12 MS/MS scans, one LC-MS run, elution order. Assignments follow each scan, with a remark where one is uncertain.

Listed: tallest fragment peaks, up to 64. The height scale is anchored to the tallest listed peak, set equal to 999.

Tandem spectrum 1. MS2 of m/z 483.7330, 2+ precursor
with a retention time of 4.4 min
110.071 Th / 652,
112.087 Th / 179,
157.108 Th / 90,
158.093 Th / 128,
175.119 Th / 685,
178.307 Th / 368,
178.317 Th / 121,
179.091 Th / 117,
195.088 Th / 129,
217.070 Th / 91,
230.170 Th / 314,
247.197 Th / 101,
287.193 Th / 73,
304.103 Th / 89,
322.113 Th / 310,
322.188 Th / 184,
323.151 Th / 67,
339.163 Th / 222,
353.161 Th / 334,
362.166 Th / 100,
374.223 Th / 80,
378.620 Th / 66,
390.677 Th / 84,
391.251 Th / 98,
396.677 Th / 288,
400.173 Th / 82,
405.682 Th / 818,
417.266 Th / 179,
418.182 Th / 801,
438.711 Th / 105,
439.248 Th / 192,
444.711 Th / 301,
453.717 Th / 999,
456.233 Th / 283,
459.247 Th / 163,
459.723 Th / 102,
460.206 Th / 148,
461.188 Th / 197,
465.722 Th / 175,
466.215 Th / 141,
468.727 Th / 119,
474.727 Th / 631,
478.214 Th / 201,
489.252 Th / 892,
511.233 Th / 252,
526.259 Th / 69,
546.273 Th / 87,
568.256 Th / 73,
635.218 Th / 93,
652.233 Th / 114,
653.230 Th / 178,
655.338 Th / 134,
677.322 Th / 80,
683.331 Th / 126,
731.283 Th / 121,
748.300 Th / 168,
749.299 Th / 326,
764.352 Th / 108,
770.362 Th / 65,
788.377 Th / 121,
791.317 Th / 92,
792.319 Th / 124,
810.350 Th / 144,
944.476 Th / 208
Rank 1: (+229.16)-GSDGHSR plus a sodium ion in place of a proton (+21.982 Da), site not determined
How sure: very likely, 90%
Fragment assignments: 110.071 (immonium H), 112.087 (immonium R-NH3), 157.108 (y1-H2O), 158.093 (y1-NH3), 175.119 (y1), 230.170 (whole tag), 287.193 (b1), 353.161 (b5^2), 374.223 (b2), 396.677 (b6^2), 456.233 (y4), 474.727 (precursor-H2O^2), 511.233 (b3), 568.256 (b4)

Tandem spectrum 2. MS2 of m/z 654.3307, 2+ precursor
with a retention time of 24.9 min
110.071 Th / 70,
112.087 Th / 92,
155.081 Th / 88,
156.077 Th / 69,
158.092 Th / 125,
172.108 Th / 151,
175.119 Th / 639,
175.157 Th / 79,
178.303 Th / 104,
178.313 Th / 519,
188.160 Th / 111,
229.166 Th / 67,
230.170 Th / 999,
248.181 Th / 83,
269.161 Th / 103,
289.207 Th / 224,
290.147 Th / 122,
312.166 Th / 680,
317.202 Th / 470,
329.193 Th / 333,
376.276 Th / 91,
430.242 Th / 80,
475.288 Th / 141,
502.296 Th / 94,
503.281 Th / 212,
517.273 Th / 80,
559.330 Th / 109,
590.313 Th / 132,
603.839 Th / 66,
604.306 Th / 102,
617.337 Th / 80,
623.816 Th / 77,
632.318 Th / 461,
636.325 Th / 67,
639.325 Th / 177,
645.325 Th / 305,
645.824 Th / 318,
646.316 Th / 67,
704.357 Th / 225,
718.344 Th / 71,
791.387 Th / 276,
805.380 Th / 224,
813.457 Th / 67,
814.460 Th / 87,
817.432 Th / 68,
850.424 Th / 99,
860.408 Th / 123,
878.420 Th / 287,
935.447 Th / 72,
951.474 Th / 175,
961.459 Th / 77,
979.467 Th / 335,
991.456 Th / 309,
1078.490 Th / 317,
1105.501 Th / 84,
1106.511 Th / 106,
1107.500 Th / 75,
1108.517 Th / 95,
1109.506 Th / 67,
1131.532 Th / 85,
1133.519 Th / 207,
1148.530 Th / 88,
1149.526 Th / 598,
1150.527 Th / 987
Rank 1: (+229.16)-SWSNSSTPGR
How sure: near certain, 99%
Modified residues: a TMT 6/10/11-plex tag on the N-terminus; Molecular formula: C52[13C]4H87N16[15N]O19; Precursor error: -0.0 ppm
Fragment assignments: 112.087 (immonium R-NH3), 155.081 (internal-PG), 158.092 (y1-NH3), 175.119 (y1), 230.170 (whole tag), 289.207 (a1), 312.166 (y3-NH3), 317.202 (b1), 329.193 (y3), 430.242 (y4), 475.288 (a2), 503.281 (b2), 517.273 (y5), 590.313 (b3), 604.306 (y6), 645.325 (precursor-H2O^2), 645.824 (precursor-H2O^2 isotope), 704.357 (b4), 718.344 (y7), 791.387 (b5), 805.380 (y8), 850.424 (a6), 860.408 (b6-H2O), 878.420 (b6), 951.474 (a7), 961.459 (b7-H2O), 979.467 (b7), 991.456 (y9)

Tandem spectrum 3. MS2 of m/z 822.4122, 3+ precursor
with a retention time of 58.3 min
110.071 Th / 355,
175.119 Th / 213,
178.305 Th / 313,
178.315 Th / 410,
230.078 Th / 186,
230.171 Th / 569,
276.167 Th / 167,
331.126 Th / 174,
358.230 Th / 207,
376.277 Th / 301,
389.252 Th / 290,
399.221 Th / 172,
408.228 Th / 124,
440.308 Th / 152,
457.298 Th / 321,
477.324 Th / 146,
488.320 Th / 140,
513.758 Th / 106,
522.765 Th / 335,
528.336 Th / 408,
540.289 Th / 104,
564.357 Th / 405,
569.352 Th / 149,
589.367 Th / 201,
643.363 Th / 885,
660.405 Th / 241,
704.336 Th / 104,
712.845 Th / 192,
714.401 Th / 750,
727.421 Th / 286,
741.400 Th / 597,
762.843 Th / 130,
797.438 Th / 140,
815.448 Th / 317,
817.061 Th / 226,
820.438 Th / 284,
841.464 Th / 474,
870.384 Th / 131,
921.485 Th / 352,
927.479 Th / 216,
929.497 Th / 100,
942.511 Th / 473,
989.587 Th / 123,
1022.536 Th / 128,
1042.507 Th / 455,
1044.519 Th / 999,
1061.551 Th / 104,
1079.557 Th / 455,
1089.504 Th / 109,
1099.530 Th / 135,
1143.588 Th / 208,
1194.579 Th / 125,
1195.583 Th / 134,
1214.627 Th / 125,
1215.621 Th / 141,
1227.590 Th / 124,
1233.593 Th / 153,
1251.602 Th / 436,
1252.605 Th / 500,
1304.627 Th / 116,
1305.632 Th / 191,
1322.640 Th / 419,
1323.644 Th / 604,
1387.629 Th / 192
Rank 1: (+229.16)-QVAN(+0.98)ATNDVAGDGTTC(+57.02)ATVLTR
How sure: near certain, 99%
Modified residues: a TMT 6/10/11-plex tag on the N-terminus, deamidation on N4 and carbamidomethylation on C16; Molecular formula: C97[13C]4H170N29[15N]O39S; Precursor error: +3.3 ppm
Fragment assignments: 175.119 (y1), 230.078 (internal-ND), 230.171 (whole tag), 276.167 (y2), 331.126 (internal-TND), 358.230 (b1), 389.252 (y3), 457.298 (b2), 488.320 (y4), 528.336 (b3), 589.367 (y5), 643.363 (b4), 660.405 (y6), 714.401 (b5), 797.438 (b6-H2O), 815.448 (b6), 820.438 (y7), 921.485 (y8), 929.497 (b7), 1022.536 (y9), 1044.519 (b8), 1061.551 (y10-H2O), 1079.557 (y10), 1143.588 (b9), 1194.579 (y11), 1195.583 (y11 isotope), 1214.627 (b10), 1215.621 (b10 isotope), 1233.593 (y12-H2O), 1251.602 (y12), 1252.605 (y12 isotope), 1304.627 (y13-H2O), 1322.640 (y13), 1323.644 (y13 isotope)

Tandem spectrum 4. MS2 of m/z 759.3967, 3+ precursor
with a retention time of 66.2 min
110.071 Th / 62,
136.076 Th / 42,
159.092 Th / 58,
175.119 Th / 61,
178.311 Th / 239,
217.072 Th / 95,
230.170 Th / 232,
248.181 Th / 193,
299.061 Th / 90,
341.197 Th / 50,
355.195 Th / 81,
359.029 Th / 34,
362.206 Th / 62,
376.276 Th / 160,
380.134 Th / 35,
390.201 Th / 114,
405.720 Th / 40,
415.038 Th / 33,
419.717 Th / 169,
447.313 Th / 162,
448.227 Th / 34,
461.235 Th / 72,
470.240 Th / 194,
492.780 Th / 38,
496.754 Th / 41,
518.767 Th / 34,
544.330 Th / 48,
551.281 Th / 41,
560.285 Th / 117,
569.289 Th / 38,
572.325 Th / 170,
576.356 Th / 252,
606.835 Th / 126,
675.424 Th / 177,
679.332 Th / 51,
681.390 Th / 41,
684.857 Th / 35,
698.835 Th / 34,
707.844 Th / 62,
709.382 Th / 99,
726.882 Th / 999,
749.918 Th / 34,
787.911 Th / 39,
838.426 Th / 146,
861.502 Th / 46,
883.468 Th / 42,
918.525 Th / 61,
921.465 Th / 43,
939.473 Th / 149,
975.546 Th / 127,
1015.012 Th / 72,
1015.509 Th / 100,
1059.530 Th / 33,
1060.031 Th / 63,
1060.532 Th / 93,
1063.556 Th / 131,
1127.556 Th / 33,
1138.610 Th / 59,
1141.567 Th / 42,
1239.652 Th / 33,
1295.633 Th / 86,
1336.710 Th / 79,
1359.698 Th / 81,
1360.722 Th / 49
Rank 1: (+229.16)-DNLHETPTYGGWVEAK(+229.16) isolated at M+1
How sure: near certain, 99%
Modified residues: a TMT 6/10/11-plex tag on the N-terminus and a TMT 6/10/11-plex tag on K16; Molecular formula: C97[13C]8H157N23[15N]2O31
Fragment assignments: 110.071 (immonium H), 136.076 (immonium Y), 159.092 (immonium W), 230.170 (whole tag), 355.195 (b4^2), 376.276 (y1), 419.717 (b5^2), 447.313 (y2), 461.235 (b6-H2O^2), 470.240 (b6^2), 518.767 (b7^2), 544.330 (a3), 560.285 (b8-H2O^2), 569.289 (b8^2), 572.325 (b3), 576.356 (y3), 675.424 (y4), 679.332 (b10^2), 681.390 (a4), 698.835 (b11-H2O^2), 707.844 (b11^2), 709.382 (b4), 838.426 (b5), 861.502 (y5), 918.525 (y6), 921.465 (b6-H2O), 939.473 (b6), 975.546 (y7), 1138.610 (y8), 1239.652 (y9), 1336.710 (y10)

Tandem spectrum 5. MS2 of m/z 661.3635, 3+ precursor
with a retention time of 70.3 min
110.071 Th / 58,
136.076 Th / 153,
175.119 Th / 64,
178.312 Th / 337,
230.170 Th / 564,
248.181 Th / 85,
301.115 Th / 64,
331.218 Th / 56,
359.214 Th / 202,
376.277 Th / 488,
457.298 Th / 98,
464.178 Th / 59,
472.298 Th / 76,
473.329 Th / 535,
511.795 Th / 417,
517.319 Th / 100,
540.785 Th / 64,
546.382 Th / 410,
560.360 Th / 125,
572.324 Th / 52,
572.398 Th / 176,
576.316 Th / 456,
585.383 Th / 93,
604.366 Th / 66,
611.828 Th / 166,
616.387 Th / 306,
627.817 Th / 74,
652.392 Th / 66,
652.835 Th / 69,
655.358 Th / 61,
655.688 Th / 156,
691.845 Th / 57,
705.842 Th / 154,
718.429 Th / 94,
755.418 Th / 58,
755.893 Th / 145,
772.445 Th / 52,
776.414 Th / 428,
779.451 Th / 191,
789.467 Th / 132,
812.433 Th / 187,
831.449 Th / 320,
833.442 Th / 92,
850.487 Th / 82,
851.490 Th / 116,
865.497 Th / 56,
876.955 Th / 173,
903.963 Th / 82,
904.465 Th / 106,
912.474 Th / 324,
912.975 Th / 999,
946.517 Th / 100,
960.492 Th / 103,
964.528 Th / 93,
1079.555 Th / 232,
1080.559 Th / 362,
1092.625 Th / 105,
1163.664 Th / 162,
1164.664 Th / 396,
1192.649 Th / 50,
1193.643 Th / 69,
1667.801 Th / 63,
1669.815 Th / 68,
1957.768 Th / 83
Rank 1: no reliable match

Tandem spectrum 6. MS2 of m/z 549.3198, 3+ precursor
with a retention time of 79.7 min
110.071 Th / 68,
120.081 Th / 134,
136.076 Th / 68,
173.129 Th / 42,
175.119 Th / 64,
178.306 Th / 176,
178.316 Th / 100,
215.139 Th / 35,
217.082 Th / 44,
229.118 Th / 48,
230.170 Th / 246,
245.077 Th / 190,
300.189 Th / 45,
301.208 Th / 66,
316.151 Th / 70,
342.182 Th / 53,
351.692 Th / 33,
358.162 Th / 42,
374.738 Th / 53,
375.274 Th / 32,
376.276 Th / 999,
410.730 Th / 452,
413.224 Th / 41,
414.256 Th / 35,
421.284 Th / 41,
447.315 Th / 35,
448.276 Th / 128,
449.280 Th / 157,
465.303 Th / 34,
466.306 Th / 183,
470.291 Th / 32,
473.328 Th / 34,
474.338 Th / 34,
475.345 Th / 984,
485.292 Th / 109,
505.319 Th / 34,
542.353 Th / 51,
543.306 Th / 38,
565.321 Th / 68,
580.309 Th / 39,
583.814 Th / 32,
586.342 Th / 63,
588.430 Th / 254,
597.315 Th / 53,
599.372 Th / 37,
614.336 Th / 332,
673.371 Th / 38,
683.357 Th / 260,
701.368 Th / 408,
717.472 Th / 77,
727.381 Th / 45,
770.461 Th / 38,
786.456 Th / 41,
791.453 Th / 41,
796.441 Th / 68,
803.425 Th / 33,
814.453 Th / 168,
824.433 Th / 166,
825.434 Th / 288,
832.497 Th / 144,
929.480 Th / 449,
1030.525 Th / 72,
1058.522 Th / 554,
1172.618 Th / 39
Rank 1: (+229.16)-PSAESLDELVK(+229.16)
How sure: near certain, 99%
Modified residues: a TMT 6/10/11-plex tag on the N-terminus and a TMT 6/10/11-plex tag on K11; Molecular formula: C67[13C]8H126N14[15N]2O24; Precursor error: +2.2 ppm
Fragment assignments: 217.082 (internal-ES), 229.118 (internal-LD), 230.170 (whole tag), 245.077 (internal-DE), 316.151 (internal-SLD), 358.162 (internal-LDE), 376.276 (y1), 414.256 (b2), 475.345 (y2), 485.292 (b3), 586.342 (a4), 588.430 (y3), 614.336 (b4), 673.371 (a5), 683.357 (b5-H2O), 701.368 (b5), 717.472 (y4), 786.456 (a6), 796.441 (b6-H2O), 814.453 (b6), 832.497 (y5), 929.480 (b7), 1030.525 (a8), 1058.522 (b8)

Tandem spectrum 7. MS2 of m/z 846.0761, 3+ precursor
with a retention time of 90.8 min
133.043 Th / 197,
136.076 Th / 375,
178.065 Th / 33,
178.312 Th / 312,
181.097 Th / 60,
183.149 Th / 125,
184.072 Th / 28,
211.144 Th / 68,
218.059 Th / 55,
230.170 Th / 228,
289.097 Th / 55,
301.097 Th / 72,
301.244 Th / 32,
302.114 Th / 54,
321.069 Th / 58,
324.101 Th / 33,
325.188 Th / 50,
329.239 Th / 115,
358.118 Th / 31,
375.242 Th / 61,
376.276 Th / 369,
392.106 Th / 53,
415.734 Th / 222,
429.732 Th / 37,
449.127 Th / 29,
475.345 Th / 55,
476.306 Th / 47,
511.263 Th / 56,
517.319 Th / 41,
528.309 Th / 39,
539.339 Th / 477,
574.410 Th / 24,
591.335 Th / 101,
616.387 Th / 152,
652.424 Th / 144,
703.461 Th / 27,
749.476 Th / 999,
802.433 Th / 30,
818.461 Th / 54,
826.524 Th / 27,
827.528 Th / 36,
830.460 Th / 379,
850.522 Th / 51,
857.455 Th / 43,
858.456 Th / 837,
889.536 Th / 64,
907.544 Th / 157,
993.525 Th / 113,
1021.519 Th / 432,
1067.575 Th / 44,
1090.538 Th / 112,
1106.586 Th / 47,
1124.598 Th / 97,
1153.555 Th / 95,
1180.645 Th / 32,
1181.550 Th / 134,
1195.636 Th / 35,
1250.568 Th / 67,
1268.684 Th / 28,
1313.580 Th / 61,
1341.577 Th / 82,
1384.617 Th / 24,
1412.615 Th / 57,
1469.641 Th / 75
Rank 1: (+229.16)-VFDD(-18.01)GIYC(+57.02)C(+57.02)AGC(+57.02)GTPLYK(+229.16)
How sure: very likely, 85%
Could also be: other - long shot, 15%
Modified residues: a TMT 6/10/11-plex tag on the N-terminus, dehydration on D4, carbamidomethylation on C8, carbamidomethylation on C9, carbamidomethylation on C12 and a TMT 6/10/11-plex tag on K18; Molecular formula: C107[13C]8H172N24[15N]2O32S3; Precursor error: +2.5 ppm
Fragment assignments: 133.043 (immonium C(cam)), 136.076 (immonium Y), 183.149 (internal-PL-CO), 211.144 (internal-PL), 218.059 (internal-GC(+57.02)), 230.170 (whole tag), 289.097 (internal-C(+57.02)AG), 301.244 (a1), 321.069 (internal-C(+57.02)C(+57.02)), 324.101 (internal-YC(+57.02)), 329.239 (b1), 375.242 (y4^2), 376.276 (y1), 392.106 (internal-C(+57.02)C(+57.02)A), 449.127 (internal-C(+57.02)C(+57.02)AG), 476.306 (b2), 539.339 (y2), 591.335 (b3), 652.424 (y3), 749.476 (y4), 830.460 (a6), 850.522 (y5), 858.456 (b6), 889.536 (y6-H2O), 907.544 (y6), 993.525 (a7), 1021.519 (b7), 1067.575 (y7), 1106.586 (y8-H2O), 1124.598 (y8), 1153.555 (a8), 1181.550 (b8), 1195.636 (y9), 1313.580 (a9), 1341.577 (b9), 1384.617 (a10), 1412.615 (b10), 1469.641 (b11)

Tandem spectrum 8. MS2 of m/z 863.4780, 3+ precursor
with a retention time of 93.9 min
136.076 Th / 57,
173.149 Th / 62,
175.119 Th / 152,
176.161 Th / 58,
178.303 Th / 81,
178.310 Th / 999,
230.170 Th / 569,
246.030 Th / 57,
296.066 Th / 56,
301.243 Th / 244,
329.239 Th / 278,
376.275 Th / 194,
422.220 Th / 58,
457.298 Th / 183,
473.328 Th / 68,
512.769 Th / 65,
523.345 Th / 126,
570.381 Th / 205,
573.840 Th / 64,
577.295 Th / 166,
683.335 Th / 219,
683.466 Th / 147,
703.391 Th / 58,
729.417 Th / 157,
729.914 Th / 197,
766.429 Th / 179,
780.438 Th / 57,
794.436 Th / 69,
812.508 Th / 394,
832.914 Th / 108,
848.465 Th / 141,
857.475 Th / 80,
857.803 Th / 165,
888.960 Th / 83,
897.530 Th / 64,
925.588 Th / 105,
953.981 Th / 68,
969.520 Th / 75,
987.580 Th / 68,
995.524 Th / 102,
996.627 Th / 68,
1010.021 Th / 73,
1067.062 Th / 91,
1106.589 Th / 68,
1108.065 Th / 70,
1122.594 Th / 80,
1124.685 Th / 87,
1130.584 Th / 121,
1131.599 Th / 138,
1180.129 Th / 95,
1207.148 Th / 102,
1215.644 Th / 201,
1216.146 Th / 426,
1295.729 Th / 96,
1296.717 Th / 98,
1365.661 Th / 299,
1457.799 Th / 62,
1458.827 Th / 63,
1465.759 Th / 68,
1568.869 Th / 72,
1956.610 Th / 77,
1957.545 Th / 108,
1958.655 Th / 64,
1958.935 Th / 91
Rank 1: (+229.16)-VQLLEIAQVPDEHVNEFK(+229.16) and a sodium ion in place of a proton (+21.982 Da), position not fixed by the fragments
How sure: very likely, 90%
Fragment assignments: 230.170 (whole tag), 301.243 (a1), 329.239 (b1), 376.275 (y1), 457.298 (b2), 523.345 (y2), 570.381 (b3), 683.335 (y9^2), 683.466 (b4), 766.429 (y4), 812.508 (b5), 848.465 (y5-NH3), 857.475 (precursor-H2O^3), 857.803 (precursor-NH3^3), 888.960 (y13^2), 925.588 (b6), 996.627 (b7), 1010.021 (y15^2), 1124.685 (b8), 1130.584 (y17^2), 1131.599 (y7), 1365.661 (y9)

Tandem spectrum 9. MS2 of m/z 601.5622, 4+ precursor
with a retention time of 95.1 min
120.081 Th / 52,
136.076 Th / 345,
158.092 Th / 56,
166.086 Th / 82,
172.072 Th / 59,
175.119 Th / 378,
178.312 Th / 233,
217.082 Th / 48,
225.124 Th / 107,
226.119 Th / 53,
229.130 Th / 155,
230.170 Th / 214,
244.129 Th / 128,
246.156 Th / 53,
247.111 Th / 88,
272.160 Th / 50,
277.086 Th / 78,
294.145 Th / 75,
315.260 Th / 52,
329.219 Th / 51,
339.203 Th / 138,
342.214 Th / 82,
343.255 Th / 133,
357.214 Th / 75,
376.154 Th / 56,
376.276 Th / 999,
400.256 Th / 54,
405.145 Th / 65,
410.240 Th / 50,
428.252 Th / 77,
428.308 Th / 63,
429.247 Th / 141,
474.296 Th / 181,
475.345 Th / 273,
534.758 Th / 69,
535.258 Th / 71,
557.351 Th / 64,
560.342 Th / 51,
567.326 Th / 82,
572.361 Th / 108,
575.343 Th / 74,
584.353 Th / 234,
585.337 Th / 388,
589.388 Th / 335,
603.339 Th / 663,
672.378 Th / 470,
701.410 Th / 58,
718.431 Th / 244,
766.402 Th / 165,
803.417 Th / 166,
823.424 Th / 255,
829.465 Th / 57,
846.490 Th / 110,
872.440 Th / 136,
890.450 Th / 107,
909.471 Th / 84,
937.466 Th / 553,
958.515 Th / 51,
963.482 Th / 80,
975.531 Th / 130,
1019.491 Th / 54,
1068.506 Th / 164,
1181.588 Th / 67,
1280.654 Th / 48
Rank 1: (+229.16)-LMEYGNMLVM(+15.99)EQENVK(+229.16) isolated at M+1
How sure: near certain, 99%
Modified residues: a TMT 6/10/11-plex tag on the N-terminus, oxidation on M10 and a TMT 6/10/11-plex tag on K16; Molecular formula: C98[13C]8H174N22[15N]2O32S3
Fragment assignments: 136.076 (immonium Y), 172.072 (internal-GN), 230.170 (whole tag), 247.111 (internal-VM(+15.99)), 277.086 (internal-M(+15.99)E), 315.260 (a1), 343.255 (b1), 376.154 (internal-VM(+15.99)E), 376.276 (y1), 405.145 (internal-M(+15.99)EQ), 474.296 (b2), 475.345 (y2), 572.361 (y3-NH3), 575.343 (a3), 589.388 (y3), 603.339 (b3), 701.410 (y4-NH3), 718.431 (y4), 766.402 (b4), 823.424 (b5), 829.465 (y5-NH3), 846.490 (y5), 909.471 (a6), 937.466 (b6), 958.515 (y6-NH3), 975.531 (y6), 1068.506 (b7), 1181.588 (b8), 1280.654 (b9)

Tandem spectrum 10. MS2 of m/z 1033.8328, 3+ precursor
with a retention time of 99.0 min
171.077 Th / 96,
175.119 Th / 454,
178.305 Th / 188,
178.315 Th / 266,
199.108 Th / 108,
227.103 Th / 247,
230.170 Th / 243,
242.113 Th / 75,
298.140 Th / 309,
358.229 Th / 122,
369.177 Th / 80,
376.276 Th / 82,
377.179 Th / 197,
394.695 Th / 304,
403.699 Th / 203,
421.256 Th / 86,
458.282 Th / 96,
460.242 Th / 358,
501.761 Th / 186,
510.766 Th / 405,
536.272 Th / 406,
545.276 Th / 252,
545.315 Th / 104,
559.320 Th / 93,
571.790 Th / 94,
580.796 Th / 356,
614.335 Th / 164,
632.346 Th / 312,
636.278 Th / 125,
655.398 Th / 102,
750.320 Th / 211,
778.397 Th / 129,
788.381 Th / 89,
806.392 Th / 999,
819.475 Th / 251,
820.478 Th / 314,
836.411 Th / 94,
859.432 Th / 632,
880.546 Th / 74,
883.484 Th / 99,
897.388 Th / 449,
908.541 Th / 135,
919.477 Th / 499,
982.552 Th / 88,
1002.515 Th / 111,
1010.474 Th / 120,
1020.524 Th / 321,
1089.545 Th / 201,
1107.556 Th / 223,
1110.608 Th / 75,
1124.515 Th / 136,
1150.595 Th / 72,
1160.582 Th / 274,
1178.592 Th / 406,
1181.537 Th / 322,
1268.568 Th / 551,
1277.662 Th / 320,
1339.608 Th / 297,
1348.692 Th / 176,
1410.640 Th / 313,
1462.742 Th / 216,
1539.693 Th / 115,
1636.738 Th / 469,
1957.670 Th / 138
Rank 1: (+229.16)-QPSQVNVQSMAQMIEHSDPPEDVFR isolated at M+1
How sure: likely, 65%
Could also be: (+229.16)-QPSQVNVQSMAQ(+0.98)MIEHSDPPEDVFR - long shot, 15%; other - long shot, 20%
Fragment assignments, taking the likeliest candidate: 175.119 (y1), 230.170 (whole tag), 358.229 (b1), 421.256 (y3), 859.432 (y7), 883.484 (b6), 982.552 (b7), 1110.608 (b8)

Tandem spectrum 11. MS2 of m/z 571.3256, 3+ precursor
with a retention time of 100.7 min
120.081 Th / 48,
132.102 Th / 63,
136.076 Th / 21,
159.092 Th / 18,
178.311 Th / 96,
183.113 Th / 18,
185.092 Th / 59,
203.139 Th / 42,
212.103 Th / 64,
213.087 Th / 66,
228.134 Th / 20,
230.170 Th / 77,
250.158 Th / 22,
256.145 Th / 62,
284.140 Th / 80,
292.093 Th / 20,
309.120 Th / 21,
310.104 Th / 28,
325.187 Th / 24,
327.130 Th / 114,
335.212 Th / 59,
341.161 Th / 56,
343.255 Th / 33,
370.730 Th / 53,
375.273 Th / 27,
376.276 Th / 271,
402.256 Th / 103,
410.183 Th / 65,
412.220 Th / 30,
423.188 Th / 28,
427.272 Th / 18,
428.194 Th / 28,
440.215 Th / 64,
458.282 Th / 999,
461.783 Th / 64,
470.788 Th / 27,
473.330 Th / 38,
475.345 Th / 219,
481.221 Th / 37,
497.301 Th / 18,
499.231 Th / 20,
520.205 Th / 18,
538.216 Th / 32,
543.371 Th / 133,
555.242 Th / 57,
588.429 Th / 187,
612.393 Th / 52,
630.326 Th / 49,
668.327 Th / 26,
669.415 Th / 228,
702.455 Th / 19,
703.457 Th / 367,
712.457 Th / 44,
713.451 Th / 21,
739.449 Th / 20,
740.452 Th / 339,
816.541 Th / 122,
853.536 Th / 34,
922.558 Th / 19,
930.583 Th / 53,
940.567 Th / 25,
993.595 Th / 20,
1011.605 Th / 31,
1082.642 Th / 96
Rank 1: (+229.16)-TAPLGAISAAPWGSAL
How sure: near certain, 99%
Modified residues: a TMT 6/10/11-plex tag on the N-terminus; Molecular formula: C76[13C]4H127N18[15N]O22; Precursor error: +2.5 ppm
Fragment assignments: 132.102 (y1), 159.092 (immonium W), 203.139 (y2), 230.170 (whole tag), 341.161 (internal-PWG), 402.256 (b2), 428.194 (internal-PWGS), 499.231 (internal-PWGSA), 612.393 (b4), 630.326 (y6), 669.415 (b5), 712.457 (a6), 740.452 (b6), 853.536 (b7), 922.558 (b8-H2O), 940.567 (b8), 993.595 (b9-H2O), 1011.605 (b9), 1082.642 (b10)

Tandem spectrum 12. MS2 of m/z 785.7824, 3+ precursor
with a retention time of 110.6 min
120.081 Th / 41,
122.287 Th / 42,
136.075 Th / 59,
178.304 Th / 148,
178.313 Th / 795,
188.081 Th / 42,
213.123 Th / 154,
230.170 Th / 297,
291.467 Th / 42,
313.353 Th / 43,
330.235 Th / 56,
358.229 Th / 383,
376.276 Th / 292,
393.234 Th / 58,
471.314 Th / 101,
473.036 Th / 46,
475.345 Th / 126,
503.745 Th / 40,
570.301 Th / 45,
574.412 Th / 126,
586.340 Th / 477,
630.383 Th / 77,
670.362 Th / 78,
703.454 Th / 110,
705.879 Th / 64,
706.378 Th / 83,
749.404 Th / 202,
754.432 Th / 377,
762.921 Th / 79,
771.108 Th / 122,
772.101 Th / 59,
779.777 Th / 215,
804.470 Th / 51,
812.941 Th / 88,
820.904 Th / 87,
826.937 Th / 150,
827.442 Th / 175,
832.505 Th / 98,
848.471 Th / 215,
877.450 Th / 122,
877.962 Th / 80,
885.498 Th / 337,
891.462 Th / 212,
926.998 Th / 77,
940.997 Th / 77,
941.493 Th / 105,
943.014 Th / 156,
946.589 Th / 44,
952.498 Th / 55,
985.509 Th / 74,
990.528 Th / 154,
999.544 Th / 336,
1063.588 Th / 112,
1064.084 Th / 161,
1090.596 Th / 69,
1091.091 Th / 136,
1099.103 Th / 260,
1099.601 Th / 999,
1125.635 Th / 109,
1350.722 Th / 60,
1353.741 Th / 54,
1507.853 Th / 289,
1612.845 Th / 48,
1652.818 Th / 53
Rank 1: (+229.16)-QLDYVPATISALEEVVK(+229.16) + a sodium ion in place of a proton (+21.982 Da) (site open)
How sure: very likely, 90%
Fragment assignments: 136.075 (immonium Y), 230.170 (whole tag), 330.235 (a1), 358.229 (b1), 376.276 (y1), 471.314 (b2), 475.345 (y2), 574.412 (y3), 586.340 (b3), 703.454 (y4), 749.404 (b4), 754.432 (y12^2), 779.777 (precursor-H2O^3), 848.471 (b5), 885.498 (y14^2), 943.014 (y15^2), 999.544 (y16^2), 1099.601 (b8-H2O), 1125.635 (y8), 1507.853 (y12)

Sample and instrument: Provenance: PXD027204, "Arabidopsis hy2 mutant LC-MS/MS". The sample originates from Arabidopsis thaliana. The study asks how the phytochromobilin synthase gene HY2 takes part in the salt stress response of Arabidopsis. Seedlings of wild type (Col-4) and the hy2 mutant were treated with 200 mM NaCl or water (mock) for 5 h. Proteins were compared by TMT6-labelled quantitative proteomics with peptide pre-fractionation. Recorded for this sample: strain: Col-4; material: seedlings; genotype: wild type; medium: half-strength Murashige and Skoog, 1% sucrose, agar; fraction: 5. The peptides result from digestion with trypsin. Spectra were recorded on Orbitrap Fusion Lumos using HCD fragmentation.